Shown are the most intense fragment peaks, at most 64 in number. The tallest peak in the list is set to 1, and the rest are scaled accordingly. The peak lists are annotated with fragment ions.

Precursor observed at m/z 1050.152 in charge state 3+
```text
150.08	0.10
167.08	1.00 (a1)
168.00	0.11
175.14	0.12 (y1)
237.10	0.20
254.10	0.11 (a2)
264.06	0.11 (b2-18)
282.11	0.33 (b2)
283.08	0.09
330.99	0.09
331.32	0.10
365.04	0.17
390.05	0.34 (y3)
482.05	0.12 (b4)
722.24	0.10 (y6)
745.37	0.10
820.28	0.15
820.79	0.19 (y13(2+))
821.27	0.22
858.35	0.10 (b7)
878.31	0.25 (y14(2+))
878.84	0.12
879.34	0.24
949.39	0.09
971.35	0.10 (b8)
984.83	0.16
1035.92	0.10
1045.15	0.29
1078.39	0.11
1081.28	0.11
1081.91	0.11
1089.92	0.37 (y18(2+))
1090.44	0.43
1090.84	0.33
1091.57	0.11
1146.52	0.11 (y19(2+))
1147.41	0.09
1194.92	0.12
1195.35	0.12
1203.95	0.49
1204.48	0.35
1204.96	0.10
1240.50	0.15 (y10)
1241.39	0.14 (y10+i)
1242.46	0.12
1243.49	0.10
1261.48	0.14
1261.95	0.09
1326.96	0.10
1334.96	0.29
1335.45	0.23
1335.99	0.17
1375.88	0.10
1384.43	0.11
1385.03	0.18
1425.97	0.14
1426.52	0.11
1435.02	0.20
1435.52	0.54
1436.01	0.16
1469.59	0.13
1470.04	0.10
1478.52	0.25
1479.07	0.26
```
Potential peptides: {"H(cam)STVFDNLPNPDDRKDYELLC(cam)GDNTR": "20%", "(cam)-HSTVFDNLPNPDDRKDYELLC(cam)GDNTR": "20%"}

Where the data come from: The proteins were cleaved with trypsin. Fragmentation type: HCD. Fragment tolerance: 0.5 m/z.